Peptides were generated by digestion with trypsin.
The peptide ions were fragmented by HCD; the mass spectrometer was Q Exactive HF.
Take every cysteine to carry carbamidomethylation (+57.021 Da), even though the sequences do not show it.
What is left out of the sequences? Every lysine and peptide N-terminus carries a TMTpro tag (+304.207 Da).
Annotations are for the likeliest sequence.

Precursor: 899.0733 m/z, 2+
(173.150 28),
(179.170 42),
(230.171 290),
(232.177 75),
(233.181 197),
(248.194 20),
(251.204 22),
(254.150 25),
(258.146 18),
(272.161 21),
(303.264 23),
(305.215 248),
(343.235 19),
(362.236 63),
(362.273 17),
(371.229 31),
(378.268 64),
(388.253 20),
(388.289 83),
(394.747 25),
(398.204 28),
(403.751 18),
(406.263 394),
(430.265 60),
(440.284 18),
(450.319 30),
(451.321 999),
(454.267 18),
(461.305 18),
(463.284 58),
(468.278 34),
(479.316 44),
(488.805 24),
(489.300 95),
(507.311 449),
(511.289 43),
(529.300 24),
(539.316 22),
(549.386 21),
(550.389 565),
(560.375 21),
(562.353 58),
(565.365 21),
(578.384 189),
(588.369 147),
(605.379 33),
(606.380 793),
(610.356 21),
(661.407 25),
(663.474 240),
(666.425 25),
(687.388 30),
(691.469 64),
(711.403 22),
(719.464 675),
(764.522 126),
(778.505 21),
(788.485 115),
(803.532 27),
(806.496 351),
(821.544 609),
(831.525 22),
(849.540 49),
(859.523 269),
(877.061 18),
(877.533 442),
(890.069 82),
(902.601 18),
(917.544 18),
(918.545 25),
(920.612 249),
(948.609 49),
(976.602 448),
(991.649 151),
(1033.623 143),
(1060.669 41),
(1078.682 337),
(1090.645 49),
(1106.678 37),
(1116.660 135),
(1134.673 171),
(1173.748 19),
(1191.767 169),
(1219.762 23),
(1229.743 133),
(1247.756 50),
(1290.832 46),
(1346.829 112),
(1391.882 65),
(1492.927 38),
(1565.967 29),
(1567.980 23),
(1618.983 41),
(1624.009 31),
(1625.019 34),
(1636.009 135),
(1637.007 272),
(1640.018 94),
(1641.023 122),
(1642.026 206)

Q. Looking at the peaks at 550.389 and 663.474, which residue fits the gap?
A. The interval measures 113.085 and matches leucine or isoleucine (L/I), residue mass 113.084.

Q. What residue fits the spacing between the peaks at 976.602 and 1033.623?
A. The difference is 57.021, which corresponds to glycine (G), residue mass 57.021.

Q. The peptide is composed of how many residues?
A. Peptide length = 12 residues.

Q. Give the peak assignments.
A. y1+ 451.321, y2+ 550.389, y3+ 663.474, y4+ 764.522, y5+ 821.544, y6+ 920.612, y7+ 991.649, y8+ 1078.682, y9+ 1191.767, y10+ 1290.832, y11+ 1391.882, b1+ 406.263, b2+ 507.311, b3+ 606.380, b4+ 719.464, b5+ 806.496, b6+ 877.533, b7+ 976.602, b8+ 1033.623, b9+ 1134.673, b10+ 1247.756, b11+ 1346.829, y5-H2O+ 803.532, y6-H2O+ 902.601, y8-H2O+ 1060.669, y9-H2O+ 1173.748, b2-H2O+ 489.300, b3-H2O+ 588.369, b5-H2O+ 788.485, b6-H2O+ 859.523, b9-H2O+ 1116.660, b10-H2O+ 1229.743, a1+ 378.268, a2+ 479.316, a3+ 578.384, a4+ 691.469, a5+ 778.505, a6+ 849.540, a7+ 948.609, a9+ 1106.678, a10+ 1219.762, precursor-H2O++ 890.069, internal ISA-H2O 254.150, internal SAV 258.146, internal ISA 272.161, internal VISA 371.229, cleaved tag 305.215

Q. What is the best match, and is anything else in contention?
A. TTVISAVGTIVK
Reliability: 99%